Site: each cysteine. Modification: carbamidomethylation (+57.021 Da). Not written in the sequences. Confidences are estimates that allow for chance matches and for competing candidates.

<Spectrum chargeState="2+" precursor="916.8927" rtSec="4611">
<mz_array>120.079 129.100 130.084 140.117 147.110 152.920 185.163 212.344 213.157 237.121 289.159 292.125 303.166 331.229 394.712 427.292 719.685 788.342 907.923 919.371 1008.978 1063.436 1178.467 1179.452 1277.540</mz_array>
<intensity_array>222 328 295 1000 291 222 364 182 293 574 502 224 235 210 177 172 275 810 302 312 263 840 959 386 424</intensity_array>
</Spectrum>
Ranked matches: {"TYSGFVDGSMPSEADNR": "90%"}
Mods: none
Theoretical neutral mass: 1831.7683 Da
Mass error: +1.4 ppm
Share of listed intensity explained: 49%
Cleavages seen: 6 of 16
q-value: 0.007
Order taken from the database: T1-F5, G8-S9, P11-D15, N16-R17
Fragment assignments: {"1178.467": "y11", "1063.436": "y10", "788.342": "y7", "237.121": "a2", "289.159": "y2", "1277.540": "y12", "919.371": "y8", "292.125": "int(SGF)", "120.079": "imm F"}

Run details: Experimental condition: organism: Nicotiana benthamiana. The proteins had been digested by trypsin. The fragmentation method was HCD, and the measurements were made on Orbitrap Exploris 480.